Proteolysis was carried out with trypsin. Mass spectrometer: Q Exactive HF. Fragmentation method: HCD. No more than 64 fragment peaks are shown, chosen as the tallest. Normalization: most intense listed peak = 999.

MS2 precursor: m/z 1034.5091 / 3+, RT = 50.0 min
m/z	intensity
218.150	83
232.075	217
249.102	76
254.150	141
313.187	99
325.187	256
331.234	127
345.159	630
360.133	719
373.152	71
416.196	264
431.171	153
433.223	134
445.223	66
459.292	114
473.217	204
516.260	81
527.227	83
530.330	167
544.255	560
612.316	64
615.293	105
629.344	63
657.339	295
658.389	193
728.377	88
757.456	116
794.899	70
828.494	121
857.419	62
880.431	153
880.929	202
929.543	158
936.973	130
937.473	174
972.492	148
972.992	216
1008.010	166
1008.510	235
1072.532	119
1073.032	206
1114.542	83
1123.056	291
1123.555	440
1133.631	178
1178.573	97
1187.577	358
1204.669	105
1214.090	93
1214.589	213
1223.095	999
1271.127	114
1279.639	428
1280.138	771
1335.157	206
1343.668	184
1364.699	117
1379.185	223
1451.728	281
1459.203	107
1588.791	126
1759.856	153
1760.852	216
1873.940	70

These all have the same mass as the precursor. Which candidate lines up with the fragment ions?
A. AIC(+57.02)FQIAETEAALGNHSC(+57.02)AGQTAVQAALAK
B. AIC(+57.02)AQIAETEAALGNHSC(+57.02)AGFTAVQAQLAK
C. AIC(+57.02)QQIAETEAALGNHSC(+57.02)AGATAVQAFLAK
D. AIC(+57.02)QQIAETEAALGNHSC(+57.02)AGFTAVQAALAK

B, namely AIC(+57.02)AQIAETEAALGNHSC(+57.02)AGFTAVQAQLAK.

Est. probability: 0.99
Matched peaks:
| m/z | ion |
|---|---|
| 218.150 | y2+ |
| 232.075 | C(+57.02)A internal |
| 313.187 | AQI internal |
| 331.234 | y3+ |
| 345.159 | b3+ |
| 360.133 | C(+57.02)AQ internal |
| 416.196 | b4+ |
| 459.292 | y4+ |
| 473.217 | IC(+57.02)AQ internal |
| 516.260 | a5+ |
| 527.227 | b5-NH3+ |
| 530.330 | y5+ |
| 544.255 | b5+ |
| 629.344 | a6+ |
| 657.339 | b6+ |
| 658.389 | y6+ |
| 728.377 | b7+ |
| 757.456 | y7+ |
| 794.899 | y15++ |
| 828.494 | y8+ |
| 857.419 | b8+ |
| 880.431 | y17++ |
| 880.929 | y17++ M+1 |
| 929.543 | y9+ |
| 936.973 | y18++ |
| 937.473 | y18++ M+1 |
| 972.492 | y19++ |
| 972.992 | y19++ M+1 |
| 1008.010 | y20++ |
| 1008.510 | y20++ M+1 |
| 1072.532 | y21++ |
| 1073.032 | y21++ M+1 |
| 1114.542 | y22-NH3++ |
| 1123.056 | y22++ |
| 1123.555 | y22++ M+1 |
| 1133.631 | y11+ |
| 1178.573 | y23-H2O++ |
| 1187.577 | y23++ |
| 1204.669 | y12+ |
| 1214.090 | y24-H2O++ |
| 1214.589 | y24-NH3++ |
| 1223.095 | y24++ |
| 1271.127 | y25-NH3++ |
| 1279.639 | y25++ |
| 1280.138 | y25++ M+1 |
| 1335.157 | y26-NH3++ |
| 1343.668 | y26++ |
| 1364.699 | y13+ |
| 1379.185 | y27++ |
| 1451.728 | y14+ |
| 1459.203 | y28++ |
| 1588.791 | y15+ |
| 1759.856 | y17+ |
| 1760.852 | y17+ M+1 |